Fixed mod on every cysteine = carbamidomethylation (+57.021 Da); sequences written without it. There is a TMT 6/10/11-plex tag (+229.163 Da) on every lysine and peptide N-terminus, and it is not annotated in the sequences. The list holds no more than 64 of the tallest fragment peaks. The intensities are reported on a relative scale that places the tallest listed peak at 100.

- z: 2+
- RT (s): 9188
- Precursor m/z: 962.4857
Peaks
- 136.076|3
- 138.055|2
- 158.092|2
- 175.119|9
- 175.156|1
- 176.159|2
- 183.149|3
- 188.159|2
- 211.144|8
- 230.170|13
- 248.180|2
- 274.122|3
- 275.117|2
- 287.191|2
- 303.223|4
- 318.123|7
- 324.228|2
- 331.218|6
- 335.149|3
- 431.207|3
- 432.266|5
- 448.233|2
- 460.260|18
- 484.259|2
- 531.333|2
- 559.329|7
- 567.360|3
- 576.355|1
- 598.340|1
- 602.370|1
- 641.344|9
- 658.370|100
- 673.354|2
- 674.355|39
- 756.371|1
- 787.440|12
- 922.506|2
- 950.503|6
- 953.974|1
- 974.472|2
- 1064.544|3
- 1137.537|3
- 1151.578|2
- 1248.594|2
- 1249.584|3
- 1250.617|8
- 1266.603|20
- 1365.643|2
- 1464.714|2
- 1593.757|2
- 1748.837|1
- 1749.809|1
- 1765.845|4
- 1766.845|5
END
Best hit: TEVDIYNSDPLICR
Certainty: very strong
Modified residues: only the fixed ones
Explained intensity: 90%
Bonds covered: 12 of 13
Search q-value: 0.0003
From protein: Monoglyceride lipase (MGLL, Q99685)
Protein positions: 189-202
Order not fixed by the main ion series: P10-L11
Peaks accounted for:
  175.119 y1 +R
  335.149 y2 +C
  448.233 y3 +I
  658.370 y5 +PL
  974.472 y8 +NSD
  1137.537 y9 +Y
  1250.617 y10 +I
  1365.643 y11 +D
  1464.714 y12 +V
  1593.757 y13 +E
  331.218 b1 +T
  460.260 b2 +E
  559.329 b3 +V
  674.355 b4 +D
  787.440 b5 +I
  950.503 b6 +Y
  1064.544 b7 +N
  1151.578 b8 +S
  1266.603 b9 +D
  158.092 y1-NH3
  318.123 y2-NH3
  431.207 y3-NH3
  641.344 y5-NH3
  756.371 y6-NH3
  1248.594 b9-H2O
  1249.584 b9-NH3
  303.223 a1
  432.266 a2
  531.333 a3
  922.506 a6
  953.974 parent-NH3²⁺
  183.149 int. PL-CO
  211.144 int. PL
  274.122 int. IC
  324.228 int. PLI
  484.259 int. PLIC
  136.076 imm(Y)
  230.170 intact tag

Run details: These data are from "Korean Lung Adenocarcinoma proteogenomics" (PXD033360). Biological source: Homo sapiens. Protease: trypsin. MS/MS on Q Exactive, fragmentation by HCD.